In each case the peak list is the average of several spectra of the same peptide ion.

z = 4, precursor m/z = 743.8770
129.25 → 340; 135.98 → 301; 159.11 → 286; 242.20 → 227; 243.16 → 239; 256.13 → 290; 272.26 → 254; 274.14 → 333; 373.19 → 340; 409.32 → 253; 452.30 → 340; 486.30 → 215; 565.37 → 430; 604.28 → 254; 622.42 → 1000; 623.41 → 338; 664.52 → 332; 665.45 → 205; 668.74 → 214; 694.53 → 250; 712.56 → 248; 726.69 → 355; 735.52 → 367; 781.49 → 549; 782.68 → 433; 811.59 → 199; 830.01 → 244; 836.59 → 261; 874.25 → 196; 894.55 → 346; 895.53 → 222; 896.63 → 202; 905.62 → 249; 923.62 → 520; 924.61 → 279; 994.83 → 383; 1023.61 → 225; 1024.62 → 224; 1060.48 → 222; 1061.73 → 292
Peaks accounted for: {"y2": 272.26, "y3": 409.32, "y5": 565.37, "y6": 622.42, "y7": 735.52, "y8": 836.59, "y9": 923.62, "y24³⁺": 830.01, "b3": 274.14, "b4": 373.19, "b5": 486.30, "y9-H2O": 905.62, "b3-H2O": 256.13, "Imm-Y": 135.98, "y6 iso1": 623.41, "y9 iso1": 924.61}
Peptide matches:
1. GSEVILGDASHIHVYEN[+0.9840]GGISTLGGVHPR | 0.90
Elemental formula: C129H202N38O43
Intensity explained: 46%
Backbone bonds with an ion: 10 of 28
Stretches of unproven order: G1-E3, L6-I20, G25-V26, P28-R29

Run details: Organism(s): Zea mays. Fragmentation | HCD. Low-resolution MS/MS; allow 0.5 m/z on fragment masses.